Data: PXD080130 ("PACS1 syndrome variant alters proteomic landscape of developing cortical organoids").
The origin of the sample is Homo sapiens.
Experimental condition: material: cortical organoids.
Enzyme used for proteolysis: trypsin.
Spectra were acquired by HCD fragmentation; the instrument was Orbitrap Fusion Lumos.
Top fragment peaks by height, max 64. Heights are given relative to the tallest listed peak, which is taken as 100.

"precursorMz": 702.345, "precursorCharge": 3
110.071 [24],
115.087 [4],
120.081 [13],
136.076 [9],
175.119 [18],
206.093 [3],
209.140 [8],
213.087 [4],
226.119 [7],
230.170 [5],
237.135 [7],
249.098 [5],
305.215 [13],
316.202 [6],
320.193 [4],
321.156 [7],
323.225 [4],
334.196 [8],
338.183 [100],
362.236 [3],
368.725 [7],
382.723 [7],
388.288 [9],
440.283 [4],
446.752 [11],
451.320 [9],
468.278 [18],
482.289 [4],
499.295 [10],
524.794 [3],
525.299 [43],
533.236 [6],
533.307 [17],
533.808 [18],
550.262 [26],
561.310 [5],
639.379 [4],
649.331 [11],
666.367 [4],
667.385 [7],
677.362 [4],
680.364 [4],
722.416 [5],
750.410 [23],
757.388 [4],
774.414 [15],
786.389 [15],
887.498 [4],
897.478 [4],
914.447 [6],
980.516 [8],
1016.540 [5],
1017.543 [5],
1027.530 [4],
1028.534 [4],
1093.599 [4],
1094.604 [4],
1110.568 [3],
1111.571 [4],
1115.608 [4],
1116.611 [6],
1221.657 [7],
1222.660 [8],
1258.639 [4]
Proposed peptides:
1. (+304.21)-YGPQFT(+79.97)LQHVPDYR (very high)
Monoisotopic mass: 2104.0104 Da
Bonds covered: 11 of 13
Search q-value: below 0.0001
Neutral mass: 2104.013 Da
Assignments: imm(H) (110.071), imm(F) (120.081), imm(Y) (136.076), y1+ (175.119), internal HV-CO (209.140), internal PD (213.087), internal PQ (226.119), internal HV (237.135), cleaved tag (305.215), y2-NH3+ (321.156), y2+ (338.183), a1+ (440.283), b1+ (468.278), b2+ (525.299), y4-NH3+ (533.236), y4+ (550.262), y5+ (649.331), a4+ (722.416), b4+ (750.410), y6+ (786.389), b5+ (897.478), y7+ (914.447), b6-H3PO4+ (980.516), y8+ (1027.530), y8+ M+1 (1028.534), b7-H3PO4+ (1093.599), b7-H3PO4+ M+1 (1094.604), y9-H3PO4+ (1110.568), y9-H3PO4+ M+1 (1111.571), b8-H3PO4+ (1221.657), b8-H3PO4+ M+1 (1222.660)